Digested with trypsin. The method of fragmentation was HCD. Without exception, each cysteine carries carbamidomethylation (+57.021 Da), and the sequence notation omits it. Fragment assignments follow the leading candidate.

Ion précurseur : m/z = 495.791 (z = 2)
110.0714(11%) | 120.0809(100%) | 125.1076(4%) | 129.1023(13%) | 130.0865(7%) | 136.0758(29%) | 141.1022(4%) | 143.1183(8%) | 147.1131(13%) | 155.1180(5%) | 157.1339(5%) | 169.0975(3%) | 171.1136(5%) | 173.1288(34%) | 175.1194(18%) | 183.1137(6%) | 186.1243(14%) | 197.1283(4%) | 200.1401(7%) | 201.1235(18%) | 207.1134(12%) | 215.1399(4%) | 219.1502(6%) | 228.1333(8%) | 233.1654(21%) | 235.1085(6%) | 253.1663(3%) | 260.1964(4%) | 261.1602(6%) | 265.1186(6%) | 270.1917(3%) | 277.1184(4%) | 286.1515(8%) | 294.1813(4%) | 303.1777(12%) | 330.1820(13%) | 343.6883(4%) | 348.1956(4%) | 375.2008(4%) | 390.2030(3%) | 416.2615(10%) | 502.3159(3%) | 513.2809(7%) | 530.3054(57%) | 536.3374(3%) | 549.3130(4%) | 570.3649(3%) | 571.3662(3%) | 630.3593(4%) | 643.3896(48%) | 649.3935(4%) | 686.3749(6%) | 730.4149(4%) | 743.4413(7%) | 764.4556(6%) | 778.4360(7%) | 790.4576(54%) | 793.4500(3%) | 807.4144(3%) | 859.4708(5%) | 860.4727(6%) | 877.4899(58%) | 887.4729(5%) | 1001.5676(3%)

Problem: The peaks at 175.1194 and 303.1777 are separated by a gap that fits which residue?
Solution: The residue mass of glutamine (Q) is 128.0586, which matches the gap of 128.0583.

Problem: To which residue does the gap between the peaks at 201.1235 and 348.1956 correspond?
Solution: The distance between the peaks is 147.0721, which fits the residue mass of phenylalanine (F), 147.0684.

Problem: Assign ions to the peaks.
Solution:
- 120.0809: F immonium
- 173.1288: a2
- 175.1194: y1
- 183.1137: b2-H2O
- 200.1401: int LN-CO
- 201.1235: b2
- 207.1134: int SF-CO
- 228.1333: int LN
- 233.1654: int FL-CO
- 235.1085: int SF
- 261.1602: int FL
- 286.1515: y2-NH3
- 303.1777: y2
- 330.1820: b3-H2O
- 348.1956: b3
- 375.2008: int FLN
- 416.2615: y3
- 513.2809: y4-NH3
- 530.3054: y4
- 643.3896: y5
- 790.4576: y6
- 877.4899: y7

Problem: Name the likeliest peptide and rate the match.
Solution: LSFLNIQR (0.99)

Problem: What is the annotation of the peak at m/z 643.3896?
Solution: m/z 643.3896: y5, the last 5 residues (LNIQR), charge 1+.

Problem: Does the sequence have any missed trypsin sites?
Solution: None were missed.